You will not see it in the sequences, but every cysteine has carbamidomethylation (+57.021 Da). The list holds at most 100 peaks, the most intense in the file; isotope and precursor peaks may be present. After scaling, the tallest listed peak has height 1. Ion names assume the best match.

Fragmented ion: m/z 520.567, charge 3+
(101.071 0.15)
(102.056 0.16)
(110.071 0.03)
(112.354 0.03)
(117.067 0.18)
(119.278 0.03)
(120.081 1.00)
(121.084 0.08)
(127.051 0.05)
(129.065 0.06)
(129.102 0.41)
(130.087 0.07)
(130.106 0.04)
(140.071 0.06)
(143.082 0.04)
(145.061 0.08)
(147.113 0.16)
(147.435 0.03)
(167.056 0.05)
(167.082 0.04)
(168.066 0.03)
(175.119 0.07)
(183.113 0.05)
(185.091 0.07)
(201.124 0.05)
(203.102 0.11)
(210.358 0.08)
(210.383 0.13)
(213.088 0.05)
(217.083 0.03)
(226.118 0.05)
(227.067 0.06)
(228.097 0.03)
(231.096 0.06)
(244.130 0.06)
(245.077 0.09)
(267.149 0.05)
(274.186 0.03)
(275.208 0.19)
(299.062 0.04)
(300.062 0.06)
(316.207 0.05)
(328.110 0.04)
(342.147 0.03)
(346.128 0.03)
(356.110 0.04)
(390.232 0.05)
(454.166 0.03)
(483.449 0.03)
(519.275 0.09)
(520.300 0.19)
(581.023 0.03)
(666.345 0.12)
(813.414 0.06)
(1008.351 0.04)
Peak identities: 147.113 = y1, 275.208 = y2, 390.232 = y3, 666.345 = y5, 813.414 = y6, 145.061 = b2, 129.102 = y1-H2O, 130.087 = y1-NH3, 127.051 = b2-H2O, 228.097 = b3-H2O, 117.067 = a2, 203.102 = TE-CO internal, 213.088 = TE-H2O internal, 217.083 = ED-CO internal, 227.067 = ED-H2O internal, 231.096 = TE internal, 244.130 = DK internal, 245.077 = ED internal, 101.071 = immonium Q, 102.056 = immonium E, 120.081 = immonium F, 121.084 = immonium F isotope, 130.106 = y1-H2O isotope
Top candidate: GSTEDEQFFEDKK, 99%
Chemical formula: C67H98N16O27
Monoisotopic mass: 1558.6787 Da
Explained intensity: 66%
Bonds covered: 6 of 12
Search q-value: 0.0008
Species: Cupriavidus necator
Precursor neutral mass: 1558.679 Da
Residues whose order the peaks leave open: G1-S2, T3-Q7, F9-E10

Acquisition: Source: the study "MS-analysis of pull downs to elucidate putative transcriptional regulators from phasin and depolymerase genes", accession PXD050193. Taxon: Cupriavidus necator H16. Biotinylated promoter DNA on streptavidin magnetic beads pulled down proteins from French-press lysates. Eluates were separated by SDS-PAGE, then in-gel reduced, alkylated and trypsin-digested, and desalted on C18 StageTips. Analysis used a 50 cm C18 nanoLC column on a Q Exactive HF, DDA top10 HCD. Sample conditions: strain: Re2058/pCB113 (derived from H16); material: promoter pull-down eluate from crude protein extract; medium: mineral salts medium with canola oil and urea; treatment: promoter DNA pull-down. Enzyme used for proteolysis: trypsin. Instrument | Q Exactive HF. Fragment m/z values are singly charged equivalents where a charge could be assigned, and as recorded otherwise.